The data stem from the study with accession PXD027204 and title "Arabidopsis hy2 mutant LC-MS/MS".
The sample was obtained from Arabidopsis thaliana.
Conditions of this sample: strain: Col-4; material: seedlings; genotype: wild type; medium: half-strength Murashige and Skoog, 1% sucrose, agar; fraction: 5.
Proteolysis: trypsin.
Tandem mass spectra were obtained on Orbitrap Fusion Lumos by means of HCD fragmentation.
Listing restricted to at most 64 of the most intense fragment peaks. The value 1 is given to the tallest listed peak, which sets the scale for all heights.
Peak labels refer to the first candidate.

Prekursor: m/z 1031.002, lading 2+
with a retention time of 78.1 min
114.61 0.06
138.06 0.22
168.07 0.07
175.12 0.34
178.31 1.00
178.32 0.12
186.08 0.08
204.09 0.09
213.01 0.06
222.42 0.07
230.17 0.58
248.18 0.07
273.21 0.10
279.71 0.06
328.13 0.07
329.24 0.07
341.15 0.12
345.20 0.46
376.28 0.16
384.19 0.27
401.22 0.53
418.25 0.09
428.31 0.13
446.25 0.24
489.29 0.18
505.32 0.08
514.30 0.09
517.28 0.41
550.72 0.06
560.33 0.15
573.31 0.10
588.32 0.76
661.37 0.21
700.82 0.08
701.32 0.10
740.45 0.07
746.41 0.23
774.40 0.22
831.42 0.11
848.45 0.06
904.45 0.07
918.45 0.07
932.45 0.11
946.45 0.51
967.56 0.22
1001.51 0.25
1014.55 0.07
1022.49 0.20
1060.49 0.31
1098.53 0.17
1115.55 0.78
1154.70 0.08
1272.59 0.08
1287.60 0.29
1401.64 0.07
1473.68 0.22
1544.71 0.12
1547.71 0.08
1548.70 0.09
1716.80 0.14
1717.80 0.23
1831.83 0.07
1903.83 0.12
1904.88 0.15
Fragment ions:
175.12	y1 +R
401.22	y3 +PE
514.30	y4 +I
661.37	y5 +F
904.45	y7 +NE
1001.51	y8 +P
1115.55	y9 +N
1287.60	y11 +GD
1473.68	y12 +W
1544.71	y13 +A
1716.80	y15 +TA
345.20	b1 +[+229.1629]-D
446.25	b2 +T
517.28	b3 +A
588.32	b4 +A
774.40	b5 +W
831.42	b6 +G
946.45	b7 +D
1060.49	b8 +N
1547.71	b12
384.19	y3-NH3
1098.53	y9-NH3
418.25	a2
489.29	a3
560.33	a4
746.41	a5
1022.49	prec-NH3++
341.15	int PNE
230.17	whole tag
1548.70	b12 isotope
1717.80	y15 isotope
Call: [+229.1629]-DTAAWGDNPNEFIPER [99%]
Mods: a TMT 6/10/11-plex tag on the N-terminus | Intensity explained: 68% | Precursor neutral mass: 2059.989 Da | Residues the ladder does not order: N10-E11, P14-E15